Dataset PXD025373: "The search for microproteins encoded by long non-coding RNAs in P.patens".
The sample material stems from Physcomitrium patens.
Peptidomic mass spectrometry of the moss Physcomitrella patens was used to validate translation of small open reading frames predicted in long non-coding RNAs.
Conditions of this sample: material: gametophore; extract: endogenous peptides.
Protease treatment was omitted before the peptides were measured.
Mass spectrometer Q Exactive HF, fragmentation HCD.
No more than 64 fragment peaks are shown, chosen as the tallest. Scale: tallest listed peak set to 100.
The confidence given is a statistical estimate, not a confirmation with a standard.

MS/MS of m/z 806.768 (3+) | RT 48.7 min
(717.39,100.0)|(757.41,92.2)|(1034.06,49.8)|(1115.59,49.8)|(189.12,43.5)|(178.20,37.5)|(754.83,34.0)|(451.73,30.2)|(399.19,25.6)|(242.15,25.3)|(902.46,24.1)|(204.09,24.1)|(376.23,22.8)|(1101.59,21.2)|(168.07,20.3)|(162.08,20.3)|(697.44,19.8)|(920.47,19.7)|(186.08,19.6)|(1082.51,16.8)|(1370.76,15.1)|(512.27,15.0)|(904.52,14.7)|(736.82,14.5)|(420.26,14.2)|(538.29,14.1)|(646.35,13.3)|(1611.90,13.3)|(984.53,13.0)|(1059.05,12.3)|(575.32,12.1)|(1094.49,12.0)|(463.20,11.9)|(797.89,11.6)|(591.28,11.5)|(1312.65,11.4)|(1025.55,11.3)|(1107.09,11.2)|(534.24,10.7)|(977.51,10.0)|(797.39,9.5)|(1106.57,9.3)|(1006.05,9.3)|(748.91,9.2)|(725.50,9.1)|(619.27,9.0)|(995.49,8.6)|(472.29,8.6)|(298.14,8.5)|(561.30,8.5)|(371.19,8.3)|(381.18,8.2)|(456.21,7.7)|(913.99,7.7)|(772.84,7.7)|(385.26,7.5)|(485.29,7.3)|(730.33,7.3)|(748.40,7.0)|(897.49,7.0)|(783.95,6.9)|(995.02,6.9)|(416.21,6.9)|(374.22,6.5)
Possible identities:
1. IQEGSSVKATGKIAQIPVSDGYLG | 90%
PTMs: none
Backbone bonds with an ion: 8 of 23
Protein match: ATP synthase subunit alpha, chloroplastic (atpA, Q6YXK3)
Species: Physcomitrium patens
Measured neutral mass: 2417.282 Da
Residues the ladder does not order: I1-Q2, G4-A14, P17-V18, S19-G21, L23-G24
Fragment assignments: 1034.06 [b21++]; 1115.59 [b22++]; 189.12 [y2]; 399.19 [internal PVSD]; 242.15 [b2]; 902.46 [y9-H2O]; 920.47 [y9]; 1370.76 [b14]; 904.52 [b18++]; 1611.90 [b16]; 1025.55 [b21-NH3++]; 619.27 [internal PVSDGY]; 371.19 [b3]; 456.21 [internal PVSDG]